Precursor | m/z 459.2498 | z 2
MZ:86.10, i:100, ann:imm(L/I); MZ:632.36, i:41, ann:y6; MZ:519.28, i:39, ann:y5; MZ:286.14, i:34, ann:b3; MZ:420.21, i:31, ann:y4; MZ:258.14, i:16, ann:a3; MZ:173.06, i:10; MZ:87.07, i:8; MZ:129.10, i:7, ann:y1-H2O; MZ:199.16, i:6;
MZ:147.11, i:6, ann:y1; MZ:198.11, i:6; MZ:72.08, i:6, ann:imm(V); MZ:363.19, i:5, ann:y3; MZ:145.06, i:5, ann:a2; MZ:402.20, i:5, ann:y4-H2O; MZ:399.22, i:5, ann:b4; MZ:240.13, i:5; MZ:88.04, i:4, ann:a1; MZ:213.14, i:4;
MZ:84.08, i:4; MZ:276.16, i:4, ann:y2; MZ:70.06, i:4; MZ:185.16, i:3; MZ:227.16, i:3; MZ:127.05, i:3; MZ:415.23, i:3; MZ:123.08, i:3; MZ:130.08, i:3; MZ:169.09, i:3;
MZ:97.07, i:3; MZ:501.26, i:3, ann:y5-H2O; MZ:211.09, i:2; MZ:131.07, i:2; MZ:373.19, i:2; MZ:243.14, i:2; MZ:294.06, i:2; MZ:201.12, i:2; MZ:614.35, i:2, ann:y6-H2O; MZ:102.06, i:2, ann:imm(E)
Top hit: DGLLVGSEK
Chance of being right: 99%
Could also be: none close
PTMs: none
Formula: C39H68N10O15
Theoretical neutral mass: 916.4866 Da
Mass error: -1.6 ppm
Matched intensity: 79%
Termini: one end was not made by the enzyme

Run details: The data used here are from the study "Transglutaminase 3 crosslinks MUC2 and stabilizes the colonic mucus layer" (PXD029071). The origin of the sample is Mus musculus. Conditions of this sample: material: colonic mucus, MUC2 gel band; genotype: Tgm3 knockout. Enzyme: trypsin. Run on Q Exactive HF.